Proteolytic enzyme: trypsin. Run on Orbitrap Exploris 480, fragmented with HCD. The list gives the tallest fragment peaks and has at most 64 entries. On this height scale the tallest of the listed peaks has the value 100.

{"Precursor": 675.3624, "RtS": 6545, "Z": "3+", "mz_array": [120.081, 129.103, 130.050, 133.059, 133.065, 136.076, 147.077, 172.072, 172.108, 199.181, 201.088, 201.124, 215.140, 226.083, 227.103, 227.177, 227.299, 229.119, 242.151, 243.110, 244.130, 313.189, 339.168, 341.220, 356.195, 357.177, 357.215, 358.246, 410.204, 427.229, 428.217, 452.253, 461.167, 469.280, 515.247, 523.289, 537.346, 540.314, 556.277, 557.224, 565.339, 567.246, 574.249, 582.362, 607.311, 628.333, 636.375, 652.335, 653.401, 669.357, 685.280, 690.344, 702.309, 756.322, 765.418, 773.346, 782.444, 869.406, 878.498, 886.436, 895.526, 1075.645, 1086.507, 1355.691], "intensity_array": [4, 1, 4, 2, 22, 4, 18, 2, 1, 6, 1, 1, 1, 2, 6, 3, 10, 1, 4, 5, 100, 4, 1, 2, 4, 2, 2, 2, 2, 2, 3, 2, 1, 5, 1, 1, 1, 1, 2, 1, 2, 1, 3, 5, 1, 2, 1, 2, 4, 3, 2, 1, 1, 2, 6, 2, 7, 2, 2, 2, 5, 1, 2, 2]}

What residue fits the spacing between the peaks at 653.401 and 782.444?
The gap is 129.043, which matches glutamate (E), residue mass 129.043.

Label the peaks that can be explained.
147.077 -> y1 +Q; 244.130 -> y2 +P; 357.215 -> y3 +L; 227.177 -> b2 +LL; 341.220 -> b3 +N; 469.280 -> b4 +Q; 582.362 -> b5 +L; 653.401 -> b6 +A; 782.444 -> b7 +E; 895.526 -> b8 +I; 1355.691 -> b13; 130.050 -> y1-NH3; 227.103 -> y2-NH3; 452.253 -> b4-NH3; 565.339 -> b5-NH3; 636.375 -> b6-NH3; 765.418 -> b7-NH3; 878.498 -> b8-NH3; 199.181 -> a2; 669.357 -> p-H2O+++; 172.072 -> GN internal; 201.088 -> AE internal; 201.124 -> DL-CO internal; 229.119 -> DL internal; 242.151 -> QL internal; 243.110 -> NQ internal; 313.189 -> QLA internal; 356.195 -> LNQ internal; 357.177 -> DLQ internal; 427.229 -> NQLA internal; 428.217 -> DLQA internal

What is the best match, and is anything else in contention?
{"LLNQLAEIGNSSDLQALPQ": 0.99}

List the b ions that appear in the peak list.
b2, b3, b4, b5, b6, b7, b8 and b13.